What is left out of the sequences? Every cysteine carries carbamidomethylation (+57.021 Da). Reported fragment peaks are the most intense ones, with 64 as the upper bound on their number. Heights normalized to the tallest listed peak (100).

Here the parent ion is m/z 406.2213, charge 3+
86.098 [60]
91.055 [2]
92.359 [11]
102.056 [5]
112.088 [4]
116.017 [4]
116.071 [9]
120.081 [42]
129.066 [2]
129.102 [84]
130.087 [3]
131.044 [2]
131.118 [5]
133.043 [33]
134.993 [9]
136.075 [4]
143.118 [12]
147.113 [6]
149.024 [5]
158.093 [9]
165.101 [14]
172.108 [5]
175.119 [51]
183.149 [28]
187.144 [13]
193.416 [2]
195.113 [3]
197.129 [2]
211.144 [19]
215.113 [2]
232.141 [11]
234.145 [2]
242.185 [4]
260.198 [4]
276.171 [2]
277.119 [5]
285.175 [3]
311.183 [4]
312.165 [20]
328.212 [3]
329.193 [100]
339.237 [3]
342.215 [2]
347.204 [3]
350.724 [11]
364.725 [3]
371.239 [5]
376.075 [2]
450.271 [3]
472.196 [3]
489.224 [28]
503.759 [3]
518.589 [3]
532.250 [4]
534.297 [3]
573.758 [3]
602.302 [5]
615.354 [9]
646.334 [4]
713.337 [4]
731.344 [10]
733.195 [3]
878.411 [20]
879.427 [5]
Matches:
1) PLKFELCPGR: 0.99
Mods: only the fixed ones | Elemental formula: C55H89N15O14S | Precursor error: -1.1 ppm | Intensity explained: 67% | Cleavages seen: 8 of 9 | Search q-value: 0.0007
Fragment ions:
86.098: imm. L/I
102.056: imm. E
112.088: imm. R-NH3
120.081: imm. F
133.043: imm. C(cam)
158.093: y1-NH3+
165.101: y3++
175.119: y1+
183.149: a2+
211.144: b2+
215.113: y2-NH3+
232.141: y2+
242.185: int(LK)
276.171: int(KF)
277.119: int(FE)
311.183: y3-H2O+
312.165: y3-NH3+
329.193: y3+
339.237: b3+
364.725: b6++
472.196: y4-NH3+
489.224: y4+
503.759: y8++
602.302: y5+
615.354: b5+
713.337: y6-H2O+
731.344: y6+
878.411: y7+

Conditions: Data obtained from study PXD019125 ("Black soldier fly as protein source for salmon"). Sample from Salmo salar. The study tested how diets with graded levels of black soldier fly larvae meal or paste, replacing part of the protein of a fishmeal and plant protein control diet, affect gut health, immune response and the skin mucus proteome of pre-smolt Atlantic salmon. Seven diets (two controls, three larvae meal levels, two larvae paste levels) were fed to triplicate tanks for seven weeks, and skin mucus from three fish per diet was analysed by label-free proteomics. Proteins were proteolysed with trypsin. Data were collected with HCD fragmentation on Q Exactive.